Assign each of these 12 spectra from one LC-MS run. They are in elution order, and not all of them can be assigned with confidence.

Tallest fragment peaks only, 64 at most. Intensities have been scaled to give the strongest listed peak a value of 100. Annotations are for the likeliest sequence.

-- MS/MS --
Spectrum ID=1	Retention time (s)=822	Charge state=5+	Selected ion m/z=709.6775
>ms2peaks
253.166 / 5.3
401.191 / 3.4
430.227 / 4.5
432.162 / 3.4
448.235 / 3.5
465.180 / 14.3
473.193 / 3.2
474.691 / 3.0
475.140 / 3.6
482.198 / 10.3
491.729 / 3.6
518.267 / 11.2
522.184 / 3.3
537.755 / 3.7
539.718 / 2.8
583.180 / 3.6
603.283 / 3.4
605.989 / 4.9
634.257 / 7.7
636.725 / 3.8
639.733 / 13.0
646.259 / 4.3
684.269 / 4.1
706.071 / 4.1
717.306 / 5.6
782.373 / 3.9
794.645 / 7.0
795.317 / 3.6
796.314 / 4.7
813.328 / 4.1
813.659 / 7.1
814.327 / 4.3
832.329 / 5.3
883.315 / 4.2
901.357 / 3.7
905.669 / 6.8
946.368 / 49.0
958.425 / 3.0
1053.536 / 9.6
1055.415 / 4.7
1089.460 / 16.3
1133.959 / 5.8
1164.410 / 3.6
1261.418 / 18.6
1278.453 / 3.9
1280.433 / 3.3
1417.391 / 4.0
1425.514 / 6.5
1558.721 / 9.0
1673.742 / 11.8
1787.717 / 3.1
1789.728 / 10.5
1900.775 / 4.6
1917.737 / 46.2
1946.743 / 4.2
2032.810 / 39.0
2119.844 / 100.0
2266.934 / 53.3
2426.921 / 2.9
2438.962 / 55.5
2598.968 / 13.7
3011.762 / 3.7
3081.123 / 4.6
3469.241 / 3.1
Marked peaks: 1053.536 is y8, 1673.742 is y13, 2032.810 is y16, 2119.844 is y17, 2266.934 is y18, 1133.959 is y18^2, 794.645 is y19^3, 2438.962 is y20, 813.659 is y20^3, 2598.968 is y21, 430.227 is b3, 717.306 is b6, 946.368 is b8, 1278.453 is b11, 639.733 is b11^2, 1425.514 is b12, 782.373 is y6-H2O, 518.267 is y8-H2O^2, 1900.775 is y15-NH3, 253.166 is b2-NH3, 813.328 is b7-H2O, 814.327 is b7-NH3, 465.180 is b8-NH3^2, 1261.418 is b11-NH3, 3081.123 is b26-H2O, 706.071 is precursor-H2O^5
Proposed sequence: LRC(cam)N(deam)GDNDC(cam)GDFSDEDDC(cam)ESEPRPPC(cam)RDR
How sure: fairly confident
PTMs: carbamidomethylation on C3, deamidation on N4, carbamidomethylation on C9, carbamidomethylation on C18 and carbamidomethylation on C26; Theoretical neutral mass: 3543.3416 Da; Organism: Homo sapiens; Neutral mass: 3543.351 Da

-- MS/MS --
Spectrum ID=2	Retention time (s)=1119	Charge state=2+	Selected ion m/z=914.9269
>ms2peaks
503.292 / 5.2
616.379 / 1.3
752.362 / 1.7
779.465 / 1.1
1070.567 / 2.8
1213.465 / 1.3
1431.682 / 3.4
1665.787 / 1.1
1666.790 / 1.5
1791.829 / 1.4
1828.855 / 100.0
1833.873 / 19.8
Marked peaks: 503.292 is y4, 616.379 is y5, 1070.567 is y8, 1431.682 is y12, 1665.787 is y14, 1213.465 is b10, 1666.790 is y14 isotope
Proposed sequence: YYAGGC(cam)SPH(cam)YILNTR
How sure: tentative
Neutral mass: 1827.839 Da

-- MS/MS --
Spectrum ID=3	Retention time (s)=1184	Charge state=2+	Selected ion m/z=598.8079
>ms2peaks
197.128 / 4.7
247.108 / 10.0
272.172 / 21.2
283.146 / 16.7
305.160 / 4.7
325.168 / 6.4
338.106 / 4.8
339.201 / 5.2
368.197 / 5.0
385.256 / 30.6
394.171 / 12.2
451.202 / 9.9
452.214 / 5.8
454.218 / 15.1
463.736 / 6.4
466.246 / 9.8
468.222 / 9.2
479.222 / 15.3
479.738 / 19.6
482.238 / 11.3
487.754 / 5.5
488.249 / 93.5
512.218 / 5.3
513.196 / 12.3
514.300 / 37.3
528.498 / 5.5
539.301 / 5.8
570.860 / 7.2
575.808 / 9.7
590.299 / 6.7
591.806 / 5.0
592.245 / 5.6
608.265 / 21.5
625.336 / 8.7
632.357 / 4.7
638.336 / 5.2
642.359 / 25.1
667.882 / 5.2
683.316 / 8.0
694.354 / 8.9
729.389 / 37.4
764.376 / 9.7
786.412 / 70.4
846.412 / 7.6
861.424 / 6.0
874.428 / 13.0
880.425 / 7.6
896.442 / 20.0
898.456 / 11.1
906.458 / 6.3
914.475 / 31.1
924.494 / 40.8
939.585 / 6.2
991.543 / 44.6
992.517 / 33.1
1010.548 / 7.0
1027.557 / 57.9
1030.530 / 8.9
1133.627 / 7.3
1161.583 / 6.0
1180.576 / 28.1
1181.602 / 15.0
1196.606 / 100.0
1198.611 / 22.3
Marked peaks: no assignments
Proposed sequence: not identified
Neutral mass: 1195.601 Da

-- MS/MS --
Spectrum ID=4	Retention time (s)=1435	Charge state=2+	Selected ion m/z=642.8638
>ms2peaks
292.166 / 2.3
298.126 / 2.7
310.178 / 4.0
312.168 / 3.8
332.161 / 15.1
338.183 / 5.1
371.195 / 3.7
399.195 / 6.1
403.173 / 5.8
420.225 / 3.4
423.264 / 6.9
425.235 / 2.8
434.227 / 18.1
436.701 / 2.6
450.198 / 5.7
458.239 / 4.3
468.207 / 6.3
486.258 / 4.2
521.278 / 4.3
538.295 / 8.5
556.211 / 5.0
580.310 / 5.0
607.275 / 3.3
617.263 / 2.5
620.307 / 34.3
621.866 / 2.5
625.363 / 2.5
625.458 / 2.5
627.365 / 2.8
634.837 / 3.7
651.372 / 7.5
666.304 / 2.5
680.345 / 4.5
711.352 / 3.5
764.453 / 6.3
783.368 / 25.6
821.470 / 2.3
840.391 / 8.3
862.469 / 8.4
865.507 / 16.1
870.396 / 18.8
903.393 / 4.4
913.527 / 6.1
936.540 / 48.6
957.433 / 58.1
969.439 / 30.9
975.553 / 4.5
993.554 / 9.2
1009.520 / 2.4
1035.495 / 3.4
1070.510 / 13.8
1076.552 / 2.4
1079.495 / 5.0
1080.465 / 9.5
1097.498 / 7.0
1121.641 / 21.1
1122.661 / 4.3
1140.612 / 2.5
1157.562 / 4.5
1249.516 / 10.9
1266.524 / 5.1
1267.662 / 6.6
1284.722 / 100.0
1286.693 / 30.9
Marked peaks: 310.178 is y2, 423.264 is y3, 538.295 is y4, 651.372 is y5, 764.453 is y6, 865.507 is y7, 936.540 is y8, 1121.641 is y9, 420.225 is b3, 521.278 is b4, 862.469 is b7, 975.553 is b8, 292.166 is y2-H2O, 332.161 is b2-NH3, 1284.722 is precursor
Proposed sequence: YK(cam)ATLLDIYK
How sure: tentative
Close rivals: (cam)-YKATLLDIYK - doubtful
The fragments leave the site open.
Neutral mass: 1283.713 Da

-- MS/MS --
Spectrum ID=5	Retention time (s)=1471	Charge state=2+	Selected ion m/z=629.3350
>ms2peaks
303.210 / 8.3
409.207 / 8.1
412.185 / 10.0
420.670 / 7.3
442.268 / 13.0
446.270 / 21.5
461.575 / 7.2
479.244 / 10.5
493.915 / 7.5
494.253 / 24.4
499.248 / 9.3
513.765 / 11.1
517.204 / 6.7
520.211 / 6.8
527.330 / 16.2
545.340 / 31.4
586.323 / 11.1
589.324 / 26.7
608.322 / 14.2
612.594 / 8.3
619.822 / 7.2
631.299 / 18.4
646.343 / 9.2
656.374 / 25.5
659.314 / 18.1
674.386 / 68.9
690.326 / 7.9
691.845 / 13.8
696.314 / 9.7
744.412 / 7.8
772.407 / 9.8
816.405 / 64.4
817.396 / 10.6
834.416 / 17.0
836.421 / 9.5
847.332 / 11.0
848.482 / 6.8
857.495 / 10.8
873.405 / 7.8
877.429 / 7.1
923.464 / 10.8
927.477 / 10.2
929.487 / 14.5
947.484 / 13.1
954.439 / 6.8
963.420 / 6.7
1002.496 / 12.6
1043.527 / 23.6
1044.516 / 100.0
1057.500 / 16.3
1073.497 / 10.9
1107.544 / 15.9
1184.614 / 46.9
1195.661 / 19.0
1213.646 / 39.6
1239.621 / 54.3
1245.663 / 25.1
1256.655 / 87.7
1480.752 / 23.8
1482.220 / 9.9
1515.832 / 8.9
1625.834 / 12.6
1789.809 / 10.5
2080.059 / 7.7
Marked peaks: no assignments
Proposed sequence: unassigned
Neutral mass: 1256.655 Da

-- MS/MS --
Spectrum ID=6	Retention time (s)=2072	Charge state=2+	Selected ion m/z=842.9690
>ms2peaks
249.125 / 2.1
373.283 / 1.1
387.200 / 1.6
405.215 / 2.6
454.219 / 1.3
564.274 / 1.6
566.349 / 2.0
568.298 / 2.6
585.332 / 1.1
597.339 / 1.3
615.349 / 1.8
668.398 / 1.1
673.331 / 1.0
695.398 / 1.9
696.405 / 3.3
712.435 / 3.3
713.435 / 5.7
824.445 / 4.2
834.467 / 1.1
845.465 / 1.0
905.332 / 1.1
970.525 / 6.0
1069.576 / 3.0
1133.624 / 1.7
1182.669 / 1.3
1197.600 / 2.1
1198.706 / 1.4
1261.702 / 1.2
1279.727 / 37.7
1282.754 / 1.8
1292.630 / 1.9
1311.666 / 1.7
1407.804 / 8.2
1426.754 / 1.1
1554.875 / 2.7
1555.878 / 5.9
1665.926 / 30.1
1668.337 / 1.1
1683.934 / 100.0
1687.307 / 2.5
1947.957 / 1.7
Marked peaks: 1279.727 is y11, 970.525 is b8, 1069.576 is b9, 1182.669 is b10, 1261.702 is y11-H2O, 696.405 is b12-H2O^2
Proposed sequence: YELEKLPPVLNLQE
How sure: doubtful
Close rivals: SATGKEVLQNLGPKDK - doubtful
More than one sequence is compatible with the scan.
Neutral mass: 1683.923 Da

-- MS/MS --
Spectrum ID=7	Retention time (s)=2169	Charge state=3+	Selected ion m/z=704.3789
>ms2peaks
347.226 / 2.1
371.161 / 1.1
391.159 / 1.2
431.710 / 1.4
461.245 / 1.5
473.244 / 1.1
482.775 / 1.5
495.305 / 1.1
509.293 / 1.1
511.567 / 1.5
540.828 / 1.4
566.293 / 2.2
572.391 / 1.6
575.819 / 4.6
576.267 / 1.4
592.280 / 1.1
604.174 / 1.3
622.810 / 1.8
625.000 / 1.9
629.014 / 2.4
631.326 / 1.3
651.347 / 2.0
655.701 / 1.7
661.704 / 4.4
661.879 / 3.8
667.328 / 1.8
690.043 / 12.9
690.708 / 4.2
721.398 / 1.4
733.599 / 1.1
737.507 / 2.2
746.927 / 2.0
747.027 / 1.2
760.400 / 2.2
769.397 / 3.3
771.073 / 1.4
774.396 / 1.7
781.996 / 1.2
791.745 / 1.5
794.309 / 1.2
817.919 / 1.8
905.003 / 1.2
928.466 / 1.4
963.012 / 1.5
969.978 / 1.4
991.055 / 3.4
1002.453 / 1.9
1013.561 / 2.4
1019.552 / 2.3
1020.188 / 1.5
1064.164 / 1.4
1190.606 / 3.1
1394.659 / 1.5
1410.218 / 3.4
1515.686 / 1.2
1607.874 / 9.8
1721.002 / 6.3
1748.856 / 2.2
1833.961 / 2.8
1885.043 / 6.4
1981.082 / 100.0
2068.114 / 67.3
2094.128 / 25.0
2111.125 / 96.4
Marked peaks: 347.226 is y3, 1013.561 is y8, 575.819 is y9^2, 746.927 is y12^2, 1607.874 is y13, 1981.082 is y16, 991.055 is y16^2, 391.159 is b3, 631.326 is b10^2, 622.810 is b10-NH3^2
Proposed sequence: (carb)-SPYIDKITHYNYLILSK
How sure: fairly confident
PTMs: carbamylation on the N-terminus; Theoretical neutral mass: 2110.1099 Da; Organism: Homo sapiens; Neutral mass: 2110.115 Da

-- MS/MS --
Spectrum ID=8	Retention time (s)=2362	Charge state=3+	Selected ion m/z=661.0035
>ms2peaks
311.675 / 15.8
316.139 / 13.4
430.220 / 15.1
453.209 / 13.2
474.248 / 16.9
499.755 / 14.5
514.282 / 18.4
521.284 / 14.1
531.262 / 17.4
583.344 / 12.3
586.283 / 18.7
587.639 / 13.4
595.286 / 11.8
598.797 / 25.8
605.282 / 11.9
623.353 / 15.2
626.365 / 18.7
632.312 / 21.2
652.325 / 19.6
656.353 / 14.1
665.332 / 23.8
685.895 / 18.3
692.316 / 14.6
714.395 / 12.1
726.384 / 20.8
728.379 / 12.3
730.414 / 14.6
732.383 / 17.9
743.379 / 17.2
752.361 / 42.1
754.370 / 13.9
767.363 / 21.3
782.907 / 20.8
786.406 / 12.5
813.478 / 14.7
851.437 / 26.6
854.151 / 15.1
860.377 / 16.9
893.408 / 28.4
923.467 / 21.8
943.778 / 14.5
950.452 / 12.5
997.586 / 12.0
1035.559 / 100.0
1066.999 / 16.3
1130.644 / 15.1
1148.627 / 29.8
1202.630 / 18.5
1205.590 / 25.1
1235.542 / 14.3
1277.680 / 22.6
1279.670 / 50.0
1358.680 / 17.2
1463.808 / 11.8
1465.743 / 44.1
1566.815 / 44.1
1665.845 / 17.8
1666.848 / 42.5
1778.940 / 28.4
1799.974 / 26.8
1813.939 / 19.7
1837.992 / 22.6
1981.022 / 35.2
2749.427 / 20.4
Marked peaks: 665.332 is y5, 752.361 is y6, 851.437 is y7, 1035.559 is y9, 1148.627 is y10, 1277.680 is y11, 732.383 is y12^2, 782.907 is y13^2, 1665.845 is y14, 1778.940 is y15
Proposed sequence: DSITTWEILAVSMSDK(cam)K
How sure: doubtful
Close rivals: DSITTWEILAVSMSD(cam)KK - doubtful; DSITTWEILAVSM(cam)SDKK - doubtful
The fragments leave the site open.
Neutral mass: 1979.989 Da

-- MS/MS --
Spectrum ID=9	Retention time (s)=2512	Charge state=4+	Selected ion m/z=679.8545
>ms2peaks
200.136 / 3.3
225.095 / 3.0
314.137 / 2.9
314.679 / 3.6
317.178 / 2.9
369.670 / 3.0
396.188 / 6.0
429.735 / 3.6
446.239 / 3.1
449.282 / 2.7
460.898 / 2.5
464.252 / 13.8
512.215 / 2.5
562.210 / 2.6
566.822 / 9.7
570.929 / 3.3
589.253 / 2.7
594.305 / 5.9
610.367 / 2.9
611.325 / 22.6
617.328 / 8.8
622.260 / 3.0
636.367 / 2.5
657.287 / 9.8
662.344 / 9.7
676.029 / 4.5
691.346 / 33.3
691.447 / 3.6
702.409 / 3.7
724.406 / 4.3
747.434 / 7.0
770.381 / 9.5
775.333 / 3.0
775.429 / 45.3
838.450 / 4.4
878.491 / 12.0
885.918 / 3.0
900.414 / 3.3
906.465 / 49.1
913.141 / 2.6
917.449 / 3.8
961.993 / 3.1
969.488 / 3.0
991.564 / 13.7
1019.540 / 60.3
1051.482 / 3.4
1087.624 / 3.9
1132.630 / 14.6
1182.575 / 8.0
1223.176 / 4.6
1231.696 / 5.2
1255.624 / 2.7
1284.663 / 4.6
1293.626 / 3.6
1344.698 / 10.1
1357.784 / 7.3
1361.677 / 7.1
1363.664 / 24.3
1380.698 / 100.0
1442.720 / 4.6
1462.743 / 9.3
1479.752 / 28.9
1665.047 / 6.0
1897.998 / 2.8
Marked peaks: 878.491 is y7, 991.564 is y8, 691.346 is y12^2, 1284.663 is y22^2, 1132.630 is b9, 566.822 is b9^2, 1293.626 is y11-NH3, 1363.664 is y12-H2O
Proposed sequence: FEIKITFRPDSADGM(ox)LLYNGQKR at M+1
How sure: doubtful
Neutral mass: 2715.389 Da (M+1 peak)

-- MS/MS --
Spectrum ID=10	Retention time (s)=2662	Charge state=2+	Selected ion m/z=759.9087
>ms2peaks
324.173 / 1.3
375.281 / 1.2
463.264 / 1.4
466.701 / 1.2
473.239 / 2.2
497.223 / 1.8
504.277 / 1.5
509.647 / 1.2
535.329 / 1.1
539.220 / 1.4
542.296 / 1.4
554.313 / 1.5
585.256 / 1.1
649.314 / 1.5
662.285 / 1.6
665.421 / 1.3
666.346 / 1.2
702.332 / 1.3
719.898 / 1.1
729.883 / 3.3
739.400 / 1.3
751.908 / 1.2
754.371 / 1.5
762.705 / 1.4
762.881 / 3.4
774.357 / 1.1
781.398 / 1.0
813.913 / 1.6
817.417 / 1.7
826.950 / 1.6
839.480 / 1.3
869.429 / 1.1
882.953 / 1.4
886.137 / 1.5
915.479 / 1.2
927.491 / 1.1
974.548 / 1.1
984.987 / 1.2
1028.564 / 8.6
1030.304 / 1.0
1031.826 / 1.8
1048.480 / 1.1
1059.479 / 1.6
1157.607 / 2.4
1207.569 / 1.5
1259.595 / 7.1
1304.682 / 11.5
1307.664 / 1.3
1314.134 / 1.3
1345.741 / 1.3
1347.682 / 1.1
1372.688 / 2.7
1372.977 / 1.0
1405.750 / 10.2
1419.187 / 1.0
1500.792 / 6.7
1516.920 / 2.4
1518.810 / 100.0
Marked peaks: 915.479 is y7, 1028.564 is y8, 1157.607 is y9, 1304.682 is y10, 1405.750 is y11, 1259.595 is b10, 1372.688 is b11, 473.239 is b4-H2O, 1518.810 is precursor
Proposed sequence: ITFELVYEELLK with a sodium ion in place of a proton (+21.982 Da); the site is not settled
How sure: fairly confident
Organism: Homo sapiens; Neutral mass: 1517.803 Da

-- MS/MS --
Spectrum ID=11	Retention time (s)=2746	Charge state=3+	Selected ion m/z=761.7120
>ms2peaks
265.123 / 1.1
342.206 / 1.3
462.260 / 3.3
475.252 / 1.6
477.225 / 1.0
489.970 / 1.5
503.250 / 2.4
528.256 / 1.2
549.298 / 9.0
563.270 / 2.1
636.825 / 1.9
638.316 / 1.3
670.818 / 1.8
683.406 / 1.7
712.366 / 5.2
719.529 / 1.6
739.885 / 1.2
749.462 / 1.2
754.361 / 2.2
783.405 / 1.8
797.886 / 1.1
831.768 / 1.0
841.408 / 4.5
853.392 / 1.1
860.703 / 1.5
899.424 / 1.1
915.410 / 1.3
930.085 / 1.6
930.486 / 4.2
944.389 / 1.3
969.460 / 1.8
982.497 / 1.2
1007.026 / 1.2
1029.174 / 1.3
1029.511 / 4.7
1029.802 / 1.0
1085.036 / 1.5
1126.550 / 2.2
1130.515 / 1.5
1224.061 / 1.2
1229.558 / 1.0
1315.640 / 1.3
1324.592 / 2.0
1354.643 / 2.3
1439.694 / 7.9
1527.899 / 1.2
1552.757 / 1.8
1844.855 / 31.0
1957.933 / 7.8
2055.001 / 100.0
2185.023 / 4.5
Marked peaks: 462.260 is y4, 549.298 is y5, 712.366 is y6, 783.405 is y7, 930.486 is y8, 670.818 is y12^2, 1439.694 is y13, 1552.757 is y14, 841.408 is y15^2, 1844.855 is y16, 1957.933 is y17, 2055.001 is y18, 503.250 is int. EPLY
Proposed sequence: VEPLYELVTATDFAYSSTVR plus a sodium ion in place of a proton (+21.982 Da), site not determined
How sure: fairly confident
Organism: Homo sapiens; Neutral mass: 2282.114 Da

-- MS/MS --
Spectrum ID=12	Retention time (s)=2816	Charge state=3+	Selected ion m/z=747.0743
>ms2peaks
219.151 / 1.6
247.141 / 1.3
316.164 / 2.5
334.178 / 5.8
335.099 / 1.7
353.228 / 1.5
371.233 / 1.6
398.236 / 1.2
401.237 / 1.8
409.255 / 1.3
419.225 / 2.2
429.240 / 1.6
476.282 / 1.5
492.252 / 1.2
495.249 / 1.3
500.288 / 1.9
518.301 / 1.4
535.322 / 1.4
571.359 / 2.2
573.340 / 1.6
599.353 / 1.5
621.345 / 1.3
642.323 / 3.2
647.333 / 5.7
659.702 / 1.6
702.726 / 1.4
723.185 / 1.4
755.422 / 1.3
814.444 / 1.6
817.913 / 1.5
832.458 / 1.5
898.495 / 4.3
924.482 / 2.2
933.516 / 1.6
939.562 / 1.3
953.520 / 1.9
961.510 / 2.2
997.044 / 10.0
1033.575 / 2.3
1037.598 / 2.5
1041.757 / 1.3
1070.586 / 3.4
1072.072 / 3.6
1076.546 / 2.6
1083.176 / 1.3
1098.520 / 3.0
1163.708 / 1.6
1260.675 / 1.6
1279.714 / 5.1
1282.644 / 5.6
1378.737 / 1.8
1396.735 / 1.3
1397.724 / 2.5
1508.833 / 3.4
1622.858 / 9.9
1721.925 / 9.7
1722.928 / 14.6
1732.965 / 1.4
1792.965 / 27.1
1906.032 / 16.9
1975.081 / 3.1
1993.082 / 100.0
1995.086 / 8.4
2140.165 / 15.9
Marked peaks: 961.510 is y9, 1098.520 is y10, 1282.644 is y12, 1508.833 is y14, 1622.858 is y15, 1721.925 is y16, 1792.965 is y17, 1906.032 is y18, 953.520 is y18^2, 1993.082 is y19, 997.044 is y19^2, 2140.165 is y20, 1070.586 is y20^2, 247.141 is b2, 334.178 is b3, 518.301 is b5, 1975.081 is y19-H2O, 316.164 is b3-H2O, 500.288 is b5-H2O, 599.353 is b6-H2O, 939.562 is b9-H2O, 1260.675 is b12-H2O, 219.151 is a2, 1722.928 is y16 isotope
Proposed sequence: VFSLAVNLIAIDSQVLC(cam)GAVK and a sodium ion in place of a proton (+21.982 Da), position not fixed by the fragments
How sure: fairly confident
Organism: Homo sapiens; Neutral mass: 2238.201 Da

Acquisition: Sample source (organism): Homo sapiens. The study asks which factors drive structural valve deterioration of bioprosthetic heart valves fixed with ethylene glycol diglycidyl ether (EGDE) instead of glutaraldehyde. Proteomes of EGDE-treated bioprosthetic valves explanted because of structural valve deterioration were compared with native aortic valves excised for calcific aortic valve disease. Leaflet tissue homogenised in T-PER with protease inhibitors, acetone precipitation, urea, DTT/iodoacetamide, trypsin digestion, C18 ZipTip desalting; nanoUHPLC C18 (Bruker Fifteen column), timsTOF Pro DDA-PASEF, positive mode. Proteolytic enzyme: trypsin.